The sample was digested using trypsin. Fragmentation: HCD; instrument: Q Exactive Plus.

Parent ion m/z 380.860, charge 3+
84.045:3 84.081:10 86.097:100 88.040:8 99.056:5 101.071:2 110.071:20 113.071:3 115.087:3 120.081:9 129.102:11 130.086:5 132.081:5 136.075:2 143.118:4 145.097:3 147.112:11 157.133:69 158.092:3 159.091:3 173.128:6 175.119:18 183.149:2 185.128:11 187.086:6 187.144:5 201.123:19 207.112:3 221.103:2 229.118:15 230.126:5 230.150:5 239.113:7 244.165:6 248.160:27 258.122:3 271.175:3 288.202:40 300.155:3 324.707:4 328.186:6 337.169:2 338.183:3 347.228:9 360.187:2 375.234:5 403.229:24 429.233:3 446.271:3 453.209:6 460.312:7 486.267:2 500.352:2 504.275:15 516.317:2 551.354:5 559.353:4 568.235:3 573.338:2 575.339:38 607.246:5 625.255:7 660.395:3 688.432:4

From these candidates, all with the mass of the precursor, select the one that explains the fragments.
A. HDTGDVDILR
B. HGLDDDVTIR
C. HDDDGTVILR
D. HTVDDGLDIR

Answer: D
Matched b and y fragment ions: 4 for A, 2 for B, 3 for C and 10 for D.

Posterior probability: 99%
Assignments: 86.097 [imm(L/I)] | 288.202 [y2] | 403.229 [y3] | 110.071 [imm(H)] | 175.119 [y1] | 88.040 [imm(D)] | 239.113 [b2] | 625.255 [b6] | 453.209 [b4] | 607.246 [b6-H2O] | 158.092 [y1-NH3] | 568.235 [b5] | 271.175 [y2-NH3] | 338.183 [b3] | 221.103 [b2-H2O] | 516.317 [y4] | 573.338 [y5]